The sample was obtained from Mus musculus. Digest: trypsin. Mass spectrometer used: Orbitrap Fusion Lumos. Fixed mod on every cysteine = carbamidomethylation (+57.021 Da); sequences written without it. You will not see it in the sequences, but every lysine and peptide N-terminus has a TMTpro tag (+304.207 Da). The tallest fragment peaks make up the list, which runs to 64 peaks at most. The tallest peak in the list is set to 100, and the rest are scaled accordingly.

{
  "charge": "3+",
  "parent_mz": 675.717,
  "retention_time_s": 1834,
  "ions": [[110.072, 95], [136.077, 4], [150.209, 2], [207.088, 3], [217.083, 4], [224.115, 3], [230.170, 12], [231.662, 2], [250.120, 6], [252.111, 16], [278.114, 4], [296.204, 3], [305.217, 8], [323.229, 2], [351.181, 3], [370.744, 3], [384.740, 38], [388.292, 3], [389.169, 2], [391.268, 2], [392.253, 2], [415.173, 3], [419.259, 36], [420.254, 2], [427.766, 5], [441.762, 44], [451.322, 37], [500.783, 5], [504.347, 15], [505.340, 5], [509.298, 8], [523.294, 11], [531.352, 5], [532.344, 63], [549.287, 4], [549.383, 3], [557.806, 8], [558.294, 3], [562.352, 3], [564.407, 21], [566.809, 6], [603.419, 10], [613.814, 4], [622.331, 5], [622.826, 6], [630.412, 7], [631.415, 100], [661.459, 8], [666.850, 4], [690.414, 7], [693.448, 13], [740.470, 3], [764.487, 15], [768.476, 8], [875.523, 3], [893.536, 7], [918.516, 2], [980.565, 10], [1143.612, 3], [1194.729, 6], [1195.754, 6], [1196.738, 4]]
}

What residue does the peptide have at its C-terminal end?
Lysine, i.e. K.

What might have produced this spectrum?
NIVHNYSEAEIK (99%)

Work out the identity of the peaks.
{"110.072": "imm H", "136.077": "imm Y", "217.083": "int(SE)", "224.115": "int(HN-CO)", "250.120": "int(NY-CO)", "252.111": "int(HN)", "278.114": "int(NY)", "305.217": "cleaved tag", "351.181": "int(VHN)", "384.740": "b4(2+)", "391.268": "a1", "415.173": "int(HNY)", "419.259": "b1", "441.762": "b5(2+)", "451.322": "y1", "504.347": "a2", "523.294": "b6(2+)", "532.344": "b2", "557.806": "b7-H2O(2+)", "558.294": "b7-NH3(2+)", "564.407": "y2", "566.809": "b7(2+)", "603.419": "a3", "622.331": "b8-H2O(2+)", "631.415": "b3", "666.850": "b9(2+)", "693.448": "y3", "764.487": "y4", "768.476": "b4", "875.523": "y5-H2O", "893.536": "y5", "980.565": "y6"}

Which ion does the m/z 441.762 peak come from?
The ion observed at m/z 441.762 is b5(2+). It represents the first 5 residues (NIVHN), charge 2+.

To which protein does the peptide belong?
Epsin-1 (Epn1, Q80VP1), residues 12 to 23; the same sequence is also encoded elsewhere (other genes: 1).